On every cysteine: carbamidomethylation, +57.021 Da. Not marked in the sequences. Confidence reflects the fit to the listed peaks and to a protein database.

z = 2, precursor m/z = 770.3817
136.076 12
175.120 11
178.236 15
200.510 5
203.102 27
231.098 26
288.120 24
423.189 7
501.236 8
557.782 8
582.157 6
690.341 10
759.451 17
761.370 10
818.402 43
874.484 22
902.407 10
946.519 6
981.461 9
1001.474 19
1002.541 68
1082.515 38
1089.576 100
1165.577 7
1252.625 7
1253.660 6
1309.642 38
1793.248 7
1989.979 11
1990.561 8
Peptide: TEGYSGADICIVVR
Match probability: 90%
Modifications: only the fixed ones
Molecular formula: C65H106N18O23S
Observed mass: 1538.749 Da
Order taken from the database: T1-E2, G6-A7, I9-V13
Ion assignments: 175.12: y1, 759.45: y6, 874.48: y7, 1002.54: y9, 1089.58: y10, 1252.63: y11, 231.10: b2, 288.12: b3, 203.10: a2, 761.37: precursor-18^2, 136.08: imm(Y)

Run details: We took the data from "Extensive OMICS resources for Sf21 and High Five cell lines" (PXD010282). Organisms in this study: Spodoptera frugiperda and Trichoplusia ni. Recorded for this sample: strain: High Five; material: cells; extract: tryptic peptides, high pH reversed-phase prefractionated; method: MaxQuant Andromeda peak list, HCD FTMS. Proteolysis was carried out with trypsin. The peak lists were processed by MaxQuant, which moves fragments of known charge to their 1+ m/z.